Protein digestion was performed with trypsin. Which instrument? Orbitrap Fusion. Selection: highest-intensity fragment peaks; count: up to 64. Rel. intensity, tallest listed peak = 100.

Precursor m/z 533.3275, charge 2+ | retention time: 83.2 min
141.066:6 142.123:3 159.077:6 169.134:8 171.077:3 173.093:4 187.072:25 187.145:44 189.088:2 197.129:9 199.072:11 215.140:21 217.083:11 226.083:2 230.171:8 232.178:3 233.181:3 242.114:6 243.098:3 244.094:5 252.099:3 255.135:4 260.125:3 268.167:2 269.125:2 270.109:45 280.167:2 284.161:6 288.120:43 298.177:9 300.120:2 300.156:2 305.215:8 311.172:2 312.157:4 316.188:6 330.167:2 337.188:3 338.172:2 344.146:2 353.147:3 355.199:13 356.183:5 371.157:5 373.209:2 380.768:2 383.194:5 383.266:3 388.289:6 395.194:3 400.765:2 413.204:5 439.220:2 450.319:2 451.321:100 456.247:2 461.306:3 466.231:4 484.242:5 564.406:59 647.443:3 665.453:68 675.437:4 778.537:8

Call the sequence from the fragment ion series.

The precursor at m/z 533.3275, charge 2+, has a neutral mass of 1064.640 Da.

The y series is read from the C-terminus and starts from water plus a proton (19.018):
y1 451.321: +432.303 = K(+304.21)
y2 564.406: +113.085 = L/I
y3 665.453: +101.047 = T
y4 778.537: +113.084 = L/I
Delta mass, final y ion to intact peptide (MH+): 287.11 = a gap that could be T + W

b series, N-terminal residue first, counted from a proton (1.007):
b 187.072: +186.065 = a gap that could be W, or A + D, or E + G
b 288.120: +101.048 = T

What the steps support is [gap 186.065]TLTLK[TMTpro]; they leave the rest open. Mass does not tell L from I, so L stands for either.

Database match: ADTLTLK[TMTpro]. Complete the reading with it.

186.065 Da is AD, whose residues add up to 186.064.
The peptide's calculated mass is 1064.640 Da.

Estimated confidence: very high, 98%
What each peak is: y1+ at 451.321, y2+ at 564.406, y3+ at 665.453, y4+ at 778.537, b2+ at 187.072, b3+ at 288.120, y3-H2O+ at 647.443, y4-H2O++ at 380.768, b3-H2O+ at 270.109, b4-H2O+ at 383.194, b5-H2O+ at 484.242, a2+ at 159.077, a3+ at 260.125, int TL-CO at 187.145, int DT-CO at 189.088, int TL-H2O at 197.129, int DT-H2O at 199.072, int TL at 215.140, int DT at 217.083, int TLT-H2O at 298.177, int DTL-H2O at 312.157, int TLT at 316.188, int DTL at 330.167, tag ion at 305.215